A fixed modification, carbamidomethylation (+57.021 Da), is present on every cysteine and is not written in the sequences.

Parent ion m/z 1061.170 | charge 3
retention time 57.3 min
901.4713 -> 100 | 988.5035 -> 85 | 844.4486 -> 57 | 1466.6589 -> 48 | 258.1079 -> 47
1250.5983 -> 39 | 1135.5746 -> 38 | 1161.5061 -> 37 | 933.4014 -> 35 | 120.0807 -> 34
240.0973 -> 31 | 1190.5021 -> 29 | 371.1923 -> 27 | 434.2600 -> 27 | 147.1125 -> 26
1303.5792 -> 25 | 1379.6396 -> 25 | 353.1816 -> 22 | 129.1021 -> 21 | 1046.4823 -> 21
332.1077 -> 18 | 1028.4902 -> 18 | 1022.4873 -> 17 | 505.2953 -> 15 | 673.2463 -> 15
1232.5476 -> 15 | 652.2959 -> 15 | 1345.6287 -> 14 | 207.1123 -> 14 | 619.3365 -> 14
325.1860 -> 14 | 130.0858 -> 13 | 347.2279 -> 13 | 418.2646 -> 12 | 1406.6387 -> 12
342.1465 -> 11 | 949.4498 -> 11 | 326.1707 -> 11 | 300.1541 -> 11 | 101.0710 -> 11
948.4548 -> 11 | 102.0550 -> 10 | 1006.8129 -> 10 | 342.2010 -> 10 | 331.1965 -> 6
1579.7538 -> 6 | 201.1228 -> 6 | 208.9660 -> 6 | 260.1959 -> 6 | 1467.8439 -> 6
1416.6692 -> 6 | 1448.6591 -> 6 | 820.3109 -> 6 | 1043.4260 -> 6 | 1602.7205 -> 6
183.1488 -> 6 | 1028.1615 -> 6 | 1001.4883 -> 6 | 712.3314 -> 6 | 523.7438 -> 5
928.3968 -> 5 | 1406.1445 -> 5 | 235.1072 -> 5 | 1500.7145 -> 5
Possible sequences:
- EQLPPM(+15.99)SEDFLLDALSEDFSGPQNASSLK (confident, 99%)
Mods: oxidation on M6
Explained intensity: 76%
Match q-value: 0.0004
Source protein: Calpastatin (CAST, P20810)
Organism: Homo sapiens
Residues the ladder does not order: E1-Q2, P4-M6, S7-E8, D13-A14, P22-Q23
Labelled peaks:
* 901.47 = y(9)
* 988.50 = y(10)
* 844.45 = y(8)
* 1466.66 = y(14)
* 258.11 = b(2)
* 1250.60 = y(12)
* 1135.57 = y(11)
* 120.08 = immonium F
* 240.10 = b(2)-H2O
* 1190.50 = b(10)
* 371.19 = b(3)
* 434.26 = y(4)
* 147.11 = y(1)
* 1303.58 = b(11)
* 1379.64 = y(13)
* 353.18 = b(3)-H2O
* 129.10 = y(1)-H2O
* 332.11 = SED internal
* 505.30 = y(5)
* 673.25 = PPM(+15.99)SED internal
* 207.11 = FS-CO internal
* 619.34 = y(6)
* 130.09 = y(1)-NH3
* 347.23 = y(3)
* 1406.64 = y(26) 2+ isotope
* 342.15 = PPM(+15.99) internal
* 300.15 = LDA internal
* 101.07 = immonium Q
* 102.06 = a(1)
* 342.20 = LLD internal
* 1579.75 = y(15)
* 201.12 = LS internal
* 260.20 = y(2)
* 1416.67 = b(12)
* 1448.66 = y(14)-H2O
* 1043.43 = b(9)
* 1602.72 = b(14)
* 712.33 = b(6)
* 928.40 = b(8)
* 1406.14 = y(26) 2+
* 235.11 = FS internal

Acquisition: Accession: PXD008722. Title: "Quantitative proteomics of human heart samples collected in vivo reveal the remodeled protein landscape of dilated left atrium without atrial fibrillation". In terms of species, the sample is from Homo sapiens. The sample: material: right atrium biopsy; clinical group: mitral valve regurgitation; fraction: 9. Proteolysis: trypsin. MS instrument: Q Exactive | fragmentation: HCD.